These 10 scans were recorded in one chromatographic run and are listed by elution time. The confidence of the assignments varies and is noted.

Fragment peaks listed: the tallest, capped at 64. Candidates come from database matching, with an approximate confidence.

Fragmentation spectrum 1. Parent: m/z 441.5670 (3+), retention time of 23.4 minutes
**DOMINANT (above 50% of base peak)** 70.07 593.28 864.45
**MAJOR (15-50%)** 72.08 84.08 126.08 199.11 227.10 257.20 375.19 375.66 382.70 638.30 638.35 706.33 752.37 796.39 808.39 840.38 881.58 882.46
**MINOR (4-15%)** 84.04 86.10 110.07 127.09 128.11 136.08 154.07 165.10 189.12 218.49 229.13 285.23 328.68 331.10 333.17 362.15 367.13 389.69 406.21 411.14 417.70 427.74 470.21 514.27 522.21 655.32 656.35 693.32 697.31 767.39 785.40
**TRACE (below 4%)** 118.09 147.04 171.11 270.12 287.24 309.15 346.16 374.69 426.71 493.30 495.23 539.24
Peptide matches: no confident match
Neutral mass: 1321.679 Da

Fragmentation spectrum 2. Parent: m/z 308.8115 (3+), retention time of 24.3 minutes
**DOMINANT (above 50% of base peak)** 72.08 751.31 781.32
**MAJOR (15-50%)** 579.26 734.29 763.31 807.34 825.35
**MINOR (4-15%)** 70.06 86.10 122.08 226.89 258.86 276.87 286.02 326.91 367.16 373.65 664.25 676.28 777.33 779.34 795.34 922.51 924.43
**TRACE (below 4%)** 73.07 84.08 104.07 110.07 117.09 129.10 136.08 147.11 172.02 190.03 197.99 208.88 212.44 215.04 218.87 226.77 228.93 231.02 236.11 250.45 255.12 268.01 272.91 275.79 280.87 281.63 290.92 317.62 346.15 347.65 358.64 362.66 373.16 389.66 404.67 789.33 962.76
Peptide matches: no reliable match
Neutral mass: 923.413 Da

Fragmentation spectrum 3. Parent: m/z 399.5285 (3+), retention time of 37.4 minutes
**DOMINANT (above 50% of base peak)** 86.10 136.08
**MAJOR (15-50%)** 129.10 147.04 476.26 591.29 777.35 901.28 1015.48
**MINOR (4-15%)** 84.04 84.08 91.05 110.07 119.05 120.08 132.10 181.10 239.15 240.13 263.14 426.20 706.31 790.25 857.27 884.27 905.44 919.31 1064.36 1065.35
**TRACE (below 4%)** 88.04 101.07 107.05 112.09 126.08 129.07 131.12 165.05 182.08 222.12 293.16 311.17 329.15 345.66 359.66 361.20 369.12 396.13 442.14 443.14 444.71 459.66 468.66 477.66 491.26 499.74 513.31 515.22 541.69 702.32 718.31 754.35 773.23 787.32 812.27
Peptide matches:
1. YQKADDGRPF: 99%
Molecular formula: C53H77N15O17
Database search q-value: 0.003
Neutral mass: 1195.564 Da
Stretches of unproven order: Y1-Q2, G7-R8, P9-F10
Peaks accounted for: 263.14 y_2 | 476.26 y_4 | 591.29 y_5 | 706.31 y_6 | 777.35 y_7 | 905.44 y_8 | 491.26 b_4 | 444.71 y_8-NH3^2 | 329.15 int(DGR) | 84.04 immonium Q-NH3 | 84.08 immonium K-NH3 | 88.04 immonium D | 101.07 immonium Q | 112.09 immonium R-NH3 | 120.08 immonium F | 136.08 immonium Y

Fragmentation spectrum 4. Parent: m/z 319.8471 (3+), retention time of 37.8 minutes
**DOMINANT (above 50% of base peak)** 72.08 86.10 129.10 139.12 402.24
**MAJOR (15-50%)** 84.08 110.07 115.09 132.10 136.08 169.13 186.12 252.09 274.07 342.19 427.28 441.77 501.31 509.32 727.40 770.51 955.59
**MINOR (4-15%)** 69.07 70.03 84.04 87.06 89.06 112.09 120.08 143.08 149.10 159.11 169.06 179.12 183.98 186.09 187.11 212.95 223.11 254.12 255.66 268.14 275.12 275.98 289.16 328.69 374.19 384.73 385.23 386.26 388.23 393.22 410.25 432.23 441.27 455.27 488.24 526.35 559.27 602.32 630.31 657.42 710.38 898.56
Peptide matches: unidentified
Neutral mass: 956.519 Da

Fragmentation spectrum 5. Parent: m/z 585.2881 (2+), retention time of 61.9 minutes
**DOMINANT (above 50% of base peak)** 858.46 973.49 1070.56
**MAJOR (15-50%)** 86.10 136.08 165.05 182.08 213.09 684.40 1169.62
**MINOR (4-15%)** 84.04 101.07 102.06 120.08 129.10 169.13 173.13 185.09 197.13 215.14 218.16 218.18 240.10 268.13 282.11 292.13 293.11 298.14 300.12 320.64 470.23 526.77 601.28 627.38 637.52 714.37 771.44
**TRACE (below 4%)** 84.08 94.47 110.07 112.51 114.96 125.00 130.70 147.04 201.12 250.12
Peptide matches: no confident match
Neutral mass: 1168.562 Da

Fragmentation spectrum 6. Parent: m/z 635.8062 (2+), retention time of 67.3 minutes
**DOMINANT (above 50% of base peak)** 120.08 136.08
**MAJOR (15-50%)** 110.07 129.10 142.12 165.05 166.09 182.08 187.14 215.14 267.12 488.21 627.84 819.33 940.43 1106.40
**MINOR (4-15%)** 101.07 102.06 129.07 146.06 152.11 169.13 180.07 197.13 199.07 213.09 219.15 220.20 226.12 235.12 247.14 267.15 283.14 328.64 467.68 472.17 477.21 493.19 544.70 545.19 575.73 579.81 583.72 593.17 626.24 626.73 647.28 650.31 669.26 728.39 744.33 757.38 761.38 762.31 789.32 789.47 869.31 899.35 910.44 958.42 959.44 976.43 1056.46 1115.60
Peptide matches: unknown
Neutral mass: 1269.598 Da

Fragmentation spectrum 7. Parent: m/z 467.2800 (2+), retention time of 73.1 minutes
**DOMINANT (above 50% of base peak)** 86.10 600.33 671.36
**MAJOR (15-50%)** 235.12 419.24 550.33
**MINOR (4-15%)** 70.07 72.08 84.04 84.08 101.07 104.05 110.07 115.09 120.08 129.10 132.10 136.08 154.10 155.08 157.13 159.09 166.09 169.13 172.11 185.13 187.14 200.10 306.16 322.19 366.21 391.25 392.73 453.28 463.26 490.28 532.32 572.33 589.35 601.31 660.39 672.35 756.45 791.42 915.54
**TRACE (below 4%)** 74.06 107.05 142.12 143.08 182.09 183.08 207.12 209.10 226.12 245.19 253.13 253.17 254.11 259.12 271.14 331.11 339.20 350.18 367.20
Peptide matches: unidentified
Neutral mass: 932.545 Da

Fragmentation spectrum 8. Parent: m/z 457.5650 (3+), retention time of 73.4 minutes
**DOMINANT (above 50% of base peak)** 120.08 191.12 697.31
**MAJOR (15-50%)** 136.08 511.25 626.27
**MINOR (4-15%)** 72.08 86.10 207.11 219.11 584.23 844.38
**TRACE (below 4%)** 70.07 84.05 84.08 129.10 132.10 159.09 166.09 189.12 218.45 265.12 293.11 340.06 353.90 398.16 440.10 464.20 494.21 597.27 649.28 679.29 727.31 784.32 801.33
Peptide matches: no peptide assigned
Neutral mass: 1369.673 Da

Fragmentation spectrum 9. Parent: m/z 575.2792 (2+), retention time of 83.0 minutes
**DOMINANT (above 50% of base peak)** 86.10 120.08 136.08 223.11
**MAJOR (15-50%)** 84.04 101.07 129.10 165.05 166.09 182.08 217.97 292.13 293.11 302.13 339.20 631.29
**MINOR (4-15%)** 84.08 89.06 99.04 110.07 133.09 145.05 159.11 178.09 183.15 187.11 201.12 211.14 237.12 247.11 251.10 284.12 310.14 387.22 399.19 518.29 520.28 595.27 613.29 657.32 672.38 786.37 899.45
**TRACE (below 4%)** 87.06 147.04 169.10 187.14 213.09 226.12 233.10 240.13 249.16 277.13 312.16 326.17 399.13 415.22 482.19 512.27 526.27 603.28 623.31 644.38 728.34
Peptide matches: none found
Neutral mass: 1148.544 Da

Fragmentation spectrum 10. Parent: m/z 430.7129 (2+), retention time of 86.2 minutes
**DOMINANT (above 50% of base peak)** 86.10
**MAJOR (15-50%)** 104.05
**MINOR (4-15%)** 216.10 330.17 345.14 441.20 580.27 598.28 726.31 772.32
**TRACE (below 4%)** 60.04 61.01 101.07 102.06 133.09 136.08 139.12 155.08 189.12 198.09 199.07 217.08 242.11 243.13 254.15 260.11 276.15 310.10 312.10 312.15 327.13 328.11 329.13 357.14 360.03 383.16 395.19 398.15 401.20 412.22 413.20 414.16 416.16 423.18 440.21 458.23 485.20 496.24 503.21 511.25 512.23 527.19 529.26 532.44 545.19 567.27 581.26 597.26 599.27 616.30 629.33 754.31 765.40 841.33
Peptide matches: none found
Neutral mass: 859.411 Da

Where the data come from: Sample origin: Homo sapiens. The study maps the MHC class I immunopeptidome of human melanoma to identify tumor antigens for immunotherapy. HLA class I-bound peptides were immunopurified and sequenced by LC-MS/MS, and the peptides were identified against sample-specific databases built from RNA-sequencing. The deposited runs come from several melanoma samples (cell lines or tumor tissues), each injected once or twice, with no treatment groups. Sample details: extract: MHC class I immunoprecipitated peptides. The peptides under study were measured in the absence of a protease digestion step. MS used: orbitrap.